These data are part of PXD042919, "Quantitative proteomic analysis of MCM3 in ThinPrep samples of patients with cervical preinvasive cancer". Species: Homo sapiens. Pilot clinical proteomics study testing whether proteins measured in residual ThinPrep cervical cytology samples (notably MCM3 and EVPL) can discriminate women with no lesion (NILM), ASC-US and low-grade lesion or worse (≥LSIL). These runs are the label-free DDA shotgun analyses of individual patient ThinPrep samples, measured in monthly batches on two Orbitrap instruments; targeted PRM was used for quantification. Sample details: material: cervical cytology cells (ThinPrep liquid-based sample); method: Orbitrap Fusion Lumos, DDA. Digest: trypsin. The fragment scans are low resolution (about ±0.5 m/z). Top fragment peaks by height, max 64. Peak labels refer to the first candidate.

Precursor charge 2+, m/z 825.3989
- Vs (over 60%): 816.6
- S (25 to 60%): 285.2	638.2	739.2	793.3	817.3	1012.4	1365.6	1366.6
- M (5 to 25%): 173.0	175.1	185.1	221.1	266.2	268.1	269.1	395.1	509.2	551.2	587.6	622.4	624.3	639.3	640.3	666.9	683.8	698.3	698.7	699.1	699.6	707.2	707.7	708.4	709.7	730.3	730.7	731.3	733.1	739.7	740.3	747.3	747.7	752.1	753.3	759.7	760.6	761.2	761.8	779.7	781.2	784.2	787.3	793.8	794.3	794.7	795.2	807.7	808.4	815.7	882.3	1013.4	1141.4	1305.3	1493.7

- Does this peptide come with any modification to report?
  None to report.

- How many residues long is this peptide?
  Residue count: 13.

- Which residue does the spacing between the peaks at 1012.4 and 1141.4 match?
  Here the gap is 129.0, a match for glutamate (E) with its residue mass of 129.0.

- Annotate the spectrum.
  m/z 175.1: y1
m/z 395.1: y3
m/z 509.2: y4
m/z 638.2: y5
m/z 753.3: y6
m/z 1365.6: y11
m/z 683.8: y11²⁺
m/z 761.2: y12²⁺
m/z 285.2: b2
m/z 640.3: b5
m/z 1012.4: b8
m/z 1141.4: b9
m/z 268.1: b2-NH3
m/z 816.6: precursor-H2O²⁺
m/z 817.3: precursor-NH3²⁺
m/z 639.3: y5 iso1
m/z 1013.4: b8 iso1
m/z 1366.6: y11 iso1

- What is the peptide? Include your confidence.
  KRPEEEKDENYGR
Probability correct: 0.99

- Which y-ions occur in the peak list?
  y1, y3, y4, y5, y6, y11 and y12.

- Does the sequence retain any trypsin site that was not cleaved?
  The sequence shows 2: after K1 and K7.